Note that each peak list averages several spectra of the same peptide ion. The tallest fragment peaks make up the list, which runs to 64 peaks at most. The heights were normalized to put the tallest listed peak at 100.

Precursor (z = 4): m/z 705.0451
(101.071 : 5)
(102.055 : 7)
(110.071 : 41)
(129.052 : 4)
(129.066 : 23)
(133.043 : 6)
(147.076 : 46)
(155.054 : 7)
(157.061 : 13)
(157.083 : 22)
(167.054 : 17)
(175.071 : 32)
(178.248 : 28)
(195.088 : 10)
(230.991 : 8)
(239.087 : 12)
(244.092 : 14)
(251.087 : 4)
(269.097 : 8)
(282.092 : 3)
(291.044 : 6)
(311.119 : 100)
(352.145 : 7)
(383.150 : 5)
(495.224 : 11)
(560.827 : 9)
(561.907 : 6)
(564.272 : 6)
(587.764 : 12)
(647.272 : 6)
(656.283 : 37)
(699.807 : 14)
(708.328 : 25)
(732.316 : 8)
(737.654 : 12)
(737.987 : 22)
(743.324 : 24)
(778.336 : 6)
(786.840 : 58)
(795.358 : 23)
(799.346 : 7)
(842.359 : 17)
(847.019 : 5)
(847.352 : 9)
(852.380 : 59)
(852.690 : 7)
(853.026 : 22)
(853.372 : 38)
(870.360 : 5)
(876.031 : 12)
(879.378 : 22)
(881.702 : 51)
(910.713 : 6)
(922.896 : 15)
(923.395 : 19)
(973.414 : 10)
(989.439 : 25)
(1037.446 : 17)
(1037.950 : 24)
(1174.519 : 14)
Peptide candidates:
1. SSSC(cam)GQHGATSGQSSSHGQHGSGSSQSSR | 99%
Monoisotopic mass: 2816.1513 Da; Source protein: Hornerin (HRNR, Q86YZ3); Taxon: Homo sapiens
Peaks accounted for: immonium Q 101.071; immonium H 110.071; GA internal 129.066; immonium C(cam) 133.043; a2 147.076; b2-H2O 157.061; b2 175.071; HG internal 195.088; b3-H2O 244.092; y10^2 495.224; y5 564.272; y12^2 587.764; y14^2 699.807; y7 708.328; y23^3 737.654; y23^3 iso1 737.987; y15^2 743.324; y8-NH3 778.336; y16^2 786.840; y8 795.358; y25^3 799.346; y17-NH3^2 842.359; y9 852.380; y9 iso1 853.372; y18^2 879.378; y28^3 910.713; y19^2 922.896; y19^2 iso1 923.395; y10 989.439; y22^2 1037.446; y22^2 iso1 1037.950; y12 1174.519

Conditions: The sample analysed here came from Homo sapiens. The data were collected using HCD fragmentation.